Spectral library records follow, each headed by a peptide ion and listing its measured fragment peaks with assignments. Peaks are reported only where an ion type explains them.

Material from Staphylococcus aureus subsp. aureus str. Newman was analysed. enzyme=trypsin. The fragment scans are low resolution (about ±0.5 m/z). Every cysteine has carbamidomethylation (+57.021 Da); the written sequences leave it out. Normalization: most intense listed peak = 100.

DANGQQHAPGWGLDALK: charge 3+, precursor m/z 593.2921
401.95 (3) (y7²⁺)
411.91 (5) (b8²⁺)
446.34 (3) (y4)
478.99 (33) (y9²⁺)
514.51 (5) (y10²⁺)
531.52 (38) (y15³⁺)
559.47 (7) (y5)
581.82 (41) (b11²⁺)
616.44 (26) (y6)
647.14 (11) (y12²⁺)
711.08 (9) (y13²⁺)
739.69 (60) (y14²⁺)
796.74 (100) (y15²⁺)
802.52 (8) (y7)
822.45 (12) (b8)
859.59 (6) (y8)
956.65 (11) (y9)
957.67 (6) (y9 13C)
Reliability: 0.99

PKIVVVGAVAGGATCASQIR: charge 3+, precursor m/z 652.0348
288.21 (16) (y2)
418.43 (35) (y7²⁺)
502.04 (19) (y10-H2O²⁺)
503.35 (48) (y4)
510.98 (30) (y10²⁺)
537.41 (43) (b5)
546.42 (39) (y11²⁺)
574.41 (47) (y5)
636.51 (28) (b6)
700.45 (24) (y15-H2O²⁺)
717.68 (46) (b16-H2O²⁺)
726.58 (17) (b16²⁺)
734.50 (75) (y6)
764.60 (35) (b8)
834.21 (52) (b18²⁺)
835.56 (100) (y7)
836.60 (19) (y7 13C)
863.68 (36) (b9)
890.40 (18) (b19²⁺)
906.42 (23) (y8)
934.68 (26) (b10)
963.64 (34) (y9)
1020.62 (71) (y10)
1091.60 (15) (y11)
Reliability: 0.99

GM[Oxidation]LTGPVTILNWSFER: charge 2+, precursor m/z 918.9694
419.22 (10) (b4)
451.26 (9) (y3)
476.31 (10) (b5)
538.27 (36) (y4)
654.31 (21) (b7-H2O)
672.47 (14) (b7)
706.42 (9) (y5-H2O)
724.41 (26) (y5)
755.40 (16) (b8-H2O)
760.42 (27) (y13²⁺)
816.99 (28) (y14²⁺)
821.52 (10) (y6-NH3)
838.48 (82) (y6)
868.58 (24) (b9-H2O)
951.54 (100) (y7)
981.64 (24) (b10-H2O)
999.77 (11) (b10)
1064.74 (60) (y8)
1113.76 (19) (b11)
1165.70 (97) (y9)
1299.74 (12) (b12)
1361.82 (85) (y11)
1418.82 (87) (y12)
1519.85 (35) (y13)
Reliability: 0.99

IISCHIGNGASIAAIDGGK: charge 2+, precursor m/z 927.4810
376.16 (8) (y4)
560.24 (17) (y6)
583.25 (14) (a5)
611.25 (23) (b5)
612.43 (8) (b5 13C)
631.33 (20) (y7)
690.83 (12) (y15²⁺)
696.34 (13) (a6)
724.38 (43) (b6)
725.35 (9) (b6 13C)
771.09 (29) (y16²⁺)
814.61 (57) (y17²⁺)
831.52 (18) (y9)
895.44 (16) (b8)
918.73 (11) (precursor-H2O²⁺)
959.56 (19) (y11)
1023.53 (12) (b10)
1073.59 (12) (y12)
1113.58 (9) (y13-NH3)
1130.61 (100) (y13)
1131.61 (42) (y13 13C)
1223.58 (12) (b12)
1243.66 (31) (y14)
1244.71 (16) (y14 13C)
1294.74 (18) (b13)
1365.71 (10) (b14)
1478.86 (15) (b15)
1479.80 (15) (b15 13C)
1593.85 (29) (b16)
1594.86 (14) (b16 13C)
Reliability: 0.99